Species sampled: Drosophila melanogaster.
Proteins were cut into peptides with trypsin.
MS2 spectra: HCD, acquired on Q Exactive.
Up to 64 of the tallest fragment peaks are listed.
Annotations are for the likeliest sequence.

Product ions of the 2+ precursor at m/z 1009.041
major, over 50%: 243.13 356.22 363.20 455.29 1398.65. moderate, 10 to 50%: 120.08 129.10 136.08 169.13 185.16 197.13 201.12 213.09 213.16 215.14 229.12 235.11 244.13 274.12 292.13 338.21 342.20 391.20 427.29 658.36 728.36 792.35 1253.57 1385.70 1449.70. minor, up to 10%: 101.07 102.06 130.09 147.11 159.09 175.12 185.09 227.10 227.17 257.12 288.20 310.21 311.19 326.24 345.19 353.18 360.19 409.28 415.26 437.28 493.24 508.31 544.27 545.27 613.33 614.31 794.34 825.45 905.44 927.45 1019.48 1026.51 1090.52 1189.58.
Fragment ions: 147.11: y1; 493.24: y4; 792.35: y7; 905.44: y8; 1019.48: y9; 1090.52: y10; 1449.70: y13; 243.13: b2; 356.22: b3; 455.29: b4; 129.10: y1-18; 130.09: y1-17; 201.12: y2-17; 544.27: y5-64; 728.36: y7-64; 1026.51: y10-64; 1189.58: y11-64; 1385.70: y13-64; 338.21: b3-18; 437.28: b4-18; 102.06: a1; 215.14: a2; 427.29: a4; 169.13: int PV-28; 185.09: int PS; 185.16: int IV-28; 197.13: int PV; 213.16: int IV; 227.17: int LI; 235.11: int YA; 310.21: int VIP; 326.24: int LIV; 360.19: int PVY; 409.28: int VIPV; 545.27: int PVYAN; 658.36: int PVYANL; 101.07: immonium Q; 136.08: immonium Y
First choice: ELIVIPVYANLPSDM(ox)QAK (0.99)
Modifications: oxidation on M15; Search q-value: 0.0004; Protein match: RNA helicase (l(2)37Cb, Q9VIZ3); Protein positions: 494-511; Taxon: Drosophila melanogaster; Observed mass: 2016.067 Da